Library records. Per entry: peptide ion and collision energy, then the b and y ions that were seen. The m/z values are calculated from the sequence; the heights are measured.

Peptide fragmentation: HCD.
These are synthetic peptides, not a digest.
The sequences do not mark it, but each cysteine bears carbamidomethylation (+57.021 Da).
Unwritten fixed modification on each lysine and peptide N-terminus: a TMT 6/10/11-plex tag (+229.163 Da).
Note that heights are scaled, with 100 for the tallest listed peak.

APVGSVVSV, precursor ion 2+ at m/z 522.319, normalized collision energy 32
118.086[8.00%] "y1"
205.118[54.00%] "y2"
301.207[7.00%] "b1"
304.187[3.00%] "y3"
497.328[7.00%] "b3"
554.350[9.00%] "b4"
641.382[56.01%] "b5"
740.450[100.00%] "b6"
839.519[30.00%] "b7"

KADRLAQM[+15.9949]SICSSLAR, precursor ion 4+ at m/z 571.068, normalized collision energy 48
175.119[100.00%] "y1"
246.156[17.00%] "y2"
294.218[11.00%] "b1++"
310.536[23.00%] "b4+++"
329.736[6.00%] "b2++"
359.240[15.00%] "y3"
371.910[9.00%] "b6+++"
387.250[46.00%] "b3++"
414.596[28.00%] "b7+++"
446.272[27.00%] "y4"
463.608[3.00%] "b8+++"
465.300[13.00%] "b4++"
533.304[43.99%] "y5"
557.361[28.00%] "b6++"
587.428[5.00%] "b1"
621.390[20.00%] "b7++"
693.335[58.01%] "y6"
738.424[5.00%] "b9++"
773.492[7.00%] "b3"
806.419[17.00%] "y7"
893.451[12.00%] "y8"

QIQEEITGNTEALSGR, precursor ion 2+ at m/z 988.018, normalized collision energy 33
175.119[16.00%] "y1"
232.140[7.00%] "y2"
319.172[11.00%] "y3"
358.229[100.00%] "b1"
432.257[8.00%] "y4"
471.313[45.00%] "b2"
503.294[33.01%] "y5"
599.371[31.01%] "b3"
632.336[3.00%] "y6"
728.414[31.01%] "b4"
733.384[6.00%] "y7"
857.457[40.99%] "b5"
904.448[17.00%] "y9"
970.541[33.01%] "b6"
1005.496[23.00%] "y10"
1071.588[12.00%] "b7"
1118.580[23.00%] "y11"
1128.610[2.00%] "b8"
1242.653[2.00%] "b9"
1247.623[16.00%] "y12"
1376.665[14.00%] "y13"
1472.743[6.00%] "b11"
1504.724[14.00%] "y14"
1543.780[3.00%] "b12"
1617.808[15.00%] "y15"

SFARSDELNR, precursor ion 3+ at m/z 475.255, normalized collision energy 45
175.119[87.99%] "y1"
289.162[18.01%] "y2"
317.202[68.02%] "b1"
346.208[14.00%] "b4++"
389.724[4.00%] "b5++"
402.246[34.01%] "y3"
445.228[2.00%] "y7++"
447.238[100.00%] "b6++"
464.271[72.02%] "b2"
480.746[3.00%] "y8++"
511.759[20.00%] "b7++"
531.289[48.00%] "y4"
535.308[33.01%] "b3"
568.301[2.00%] "b8++"
625.322[4.00%] "b9++"
733.348[30.00%] "y6"
893.468[2.00%] "b6"
1022.510[2.00%] "b7"

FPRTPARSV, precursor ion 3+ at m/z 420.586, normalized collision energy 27
265.158[25.00%] "y5++"
315.700[75.00%] "b3++"
377.239[75.00%] "b1"
529.309[100.00%] "y5"
630.357[25.00%] "y6"

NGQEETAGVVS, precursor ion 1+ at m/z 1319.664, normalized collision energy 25
344.213[6.00%] "b1"
401.235[5.00%] "b2"
529.293[10.00%] "b3"
658.336[14.00%] "b4"
787.378[28.00%] "b5"
888.426[31.01%] "b6"
959.463[42.99%] "b7"
1016.485[25.00%] "b8"
1115.553[100.00%] "b9"
1214.621[96.00%] "b10"

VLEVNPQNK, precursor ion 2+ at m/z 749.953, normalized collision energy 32
329.239[62.65%] "b1"
358.219[3.03%] "y4++"
376.276[20.20%] "y1"
442.323[27.27%] "b2"
490.319[21.22%] "y2"
571.365[72.71%] "b3"
618.377[6.06%] "y3"
670.434[43.43%] "b4"
715.430[100.00%] "y4"
784.477[68.70%] "b5"
829.473[51.51%] "y5"
881.529[4.04%] "b6"
928.541[29.30%] "y6"
1009.588[10.10%] "b7"
1057.584[24.24%] "y7"
1123.631[7.07%] "b8"
1170.668[46.46%] "y8"

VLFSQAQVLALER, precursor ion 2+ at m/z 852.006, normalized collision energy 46
175.119[71.00%] "y1"
304.162[16.00%] "y2"
329.239[100.00%] "b1"
417.246[9.00%] "y3"
442.323[60.99%] "b2"
488.283[10.00%] "y4"
589.391[56.98%] "b3"
601.367[8.00%] "y5"
676.423[17.00%] "b4"
700.435[4.00%] "y6"
804.482[23.00%] "b5"
828.494[4.00%] "y7"
875.519[17.00%] "b6"
899.531[6.00%] "y8"
1003.577[11.00%] "b7"
1027.589[2.00%] "y9"
1102.646[2.00%] "b8"
1114.621[6.00%] "y10"
1261.690[4.00%] "y11"
1374.774[4.00%] "y12"

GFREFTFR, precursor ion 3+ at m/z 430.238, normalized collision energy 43
175.119[100.00%] "y1"
287.192[62.01%] "b1"
295.684[28.00%] "b3++"
322.187[29.00%] "y2"
360.206[27.00%] "b4++"
423.235[37.01%] "y3"
428.227[2.00%] "y6++"
433.740[8.00%] "b5++"
434.260[34.01%] "b2"
484.264[5.00%] "b6++"
501.761[3.00%] "y7++"
570.303[27.00%] "y4"
699.346[18.01%] "y5"

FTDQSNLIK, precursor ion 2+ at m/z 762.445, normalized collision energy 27
376.276[91.02%] "y1"
377.239[37.99%] "b1"
478.286[15.00%] "b2"
489.360[26.00%] "y2"
593.313[100.00%] "b3"
602.444[11.00%] "y3"
716.487[8.00%] "y4"
721.372[12.00%] "b4"
803.519[13.00%] "y5"
808.404[7.00%] "b5"
922.447[8.00%] "b6"
931.577[41.99%] "y6"
1035.531[14.00%] "b7"
1046.604[7.00%] "y7"
1147.652[15.00%] "y8"
1148.615[24.00%] "b8"

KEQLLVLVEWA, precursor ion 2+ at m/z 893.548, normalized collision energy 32
276.134[9.00%] "y2"
405.177[1.00%] "y3"
535.852[39.99%] "b5++"
585.387[87.99%] "b6++"
587.428[2.00%] "b1"
641.929[100.00%] "b7++"
691.463[38.99%] "b8++"
716.471[2.00%] "b2"
755.984[52.00%] "b9++"
844.529[2.00%] "b3"
849.024[3.00%] "b10++"
957.613[4.00%] "b4"
1070.697[7.00%] "b5"
1169.766[9.00%] "b6"
1282.850[7.00%] "b7"
1381.918[4.00%] "b8"
1510.961[3.00%] "b9"

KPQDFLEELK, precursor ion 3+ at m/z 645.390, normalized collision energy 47
294.218[11.00%] "b1++"
342.744[2.00%] "b2++"
376.276[36.01%] "y1"
406.773[9.00%] "b3++"
464.287[100.00%] "b4++"
489.360[22.00%] "y2"
537.821[14.00%] "b5++"
587.428[26.00%] "b1"
594.363[5.00%] "b6++"
618.402[14.00%] "y3"
658.884[6.00%] "b7++"
723.406[1.00%] "b8++"
747.445[13.00%] "y4"
812.539[1.00%] "b3"
860.529[4.00%] "y5"
927.566[9.00%] "b4"
1007.597[3.00%] "y6"
1074.635[2.00%] "b5"
1122.624[1.00%] "y7"
1347.736[2.00%] "y9"

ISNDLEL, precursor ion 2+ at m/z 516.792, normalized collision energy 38
132.102[12.00%] "y1"
343.254[9.00%] "b1"
430.286[4.00%] "b2"
544.329[10.00%] "b3"
659.356[100.00%] "b4"
772.440[12.00%] "b5"
901.483[6.00%] "b6"